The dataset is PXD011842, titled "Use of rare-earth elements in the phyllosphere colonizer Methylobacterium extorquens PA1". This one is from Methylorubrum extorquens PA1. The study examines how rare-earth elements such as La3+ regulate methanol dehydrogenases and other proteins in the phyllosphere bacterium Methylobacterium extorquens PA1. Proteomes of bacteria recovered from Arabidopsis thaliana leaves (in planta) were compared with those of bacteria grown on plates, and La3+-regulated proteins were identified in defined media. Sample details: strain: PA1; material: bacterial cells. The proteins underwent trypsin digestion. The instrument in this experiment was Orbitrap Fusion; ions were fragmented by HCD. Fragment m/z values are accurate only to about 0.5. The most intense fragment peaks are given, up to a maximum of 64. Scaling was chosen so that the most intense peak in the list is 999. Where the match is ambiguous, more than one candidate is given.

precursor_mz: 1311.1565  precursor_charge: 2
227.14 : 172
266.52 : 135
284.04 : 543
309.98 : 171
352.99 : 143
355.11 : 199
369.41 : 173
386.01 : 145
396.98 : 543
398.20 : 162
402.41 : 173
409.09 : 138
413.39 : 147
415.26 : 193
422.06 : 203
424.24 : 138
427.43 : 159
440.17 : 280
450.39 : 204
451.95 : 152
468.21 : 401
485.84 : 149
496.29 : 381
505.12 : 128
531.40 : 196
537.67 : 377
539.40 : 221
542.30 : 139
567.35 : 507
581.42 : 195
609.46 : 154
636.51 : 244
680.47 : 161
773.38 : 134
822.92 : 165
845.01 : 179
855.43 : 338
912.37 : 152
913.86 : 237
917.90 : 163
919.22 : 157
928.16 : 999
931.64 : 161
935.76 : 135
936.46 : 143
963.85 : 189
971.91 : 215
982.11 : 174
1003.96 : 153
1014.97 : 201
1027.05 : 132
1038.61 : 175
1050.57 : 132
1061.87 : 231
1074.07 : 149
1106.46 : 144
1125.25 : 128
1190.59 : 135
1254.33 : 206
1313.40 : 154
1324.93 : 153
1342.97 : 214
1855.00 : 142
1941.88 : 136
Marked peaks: 931.64 y8, 1855.00 y17, 928.16 y17(2+), 1941.88 y18, 284.04 b3, 355.11 b4, 468.21 b5, 567.35 b6, 680.47 b7, 450.39 b5-H2O, 440.17 a5, 539.40 a6
Sequence: APDALVLSPGPC[Carbamidomethyl]TPNEAGIC[Carbamidomethyl]LDVVR
Confidence in the match: 0.90
Chemical formula: C112H185N31O37S2
Share of listed intensity explained: 29%
Observed mass: 2620.298 Da
Order taken from the database: A1-D3, P9-A17, G18-R25